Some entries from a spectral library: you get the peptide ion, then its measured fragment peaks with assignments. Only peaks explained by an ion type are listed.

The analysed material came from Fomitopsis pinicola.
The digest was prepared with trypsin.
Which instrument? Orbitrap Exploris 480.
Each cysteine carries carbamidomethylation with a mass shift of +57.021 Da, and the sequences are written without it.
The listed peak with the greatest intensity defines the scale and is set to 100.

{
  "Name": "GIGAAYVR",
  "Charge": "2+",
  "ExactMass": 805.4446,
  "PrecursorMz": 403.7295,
  "msms": [[129.065,2,"internal GA"],[136.075,100,"imm(Y)"],[143.118,49,"a2"],[158.092,2,"y1-NH3"],[171.112,8,"b2"],[175.119,23,"y1"],[200.103,2,"internal GAA"],[228.134,3,"b3"],[257.162,2,"y2-NH3"],[363.166,2,"internal GAAY"],[394.725,3,"parent-H2O 2+"],[437.247,2,"y3"],[508.286,5,"y4"],[579.321,2,"y5"],[636.345,35,"y6"]]
}
Certainty: strong, 90%

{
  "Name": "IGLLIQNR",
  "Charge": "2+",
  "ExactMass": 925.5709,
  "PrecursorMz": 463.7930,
  "msms": [[171.113,26,"b2"],[175.120,43,"y1"],[284.198,35,"b3"],[530.306,81,"y4"],[643.391,65,"y5"],[813.498,100,"y7"]]
}
Certainty: very strong, 99%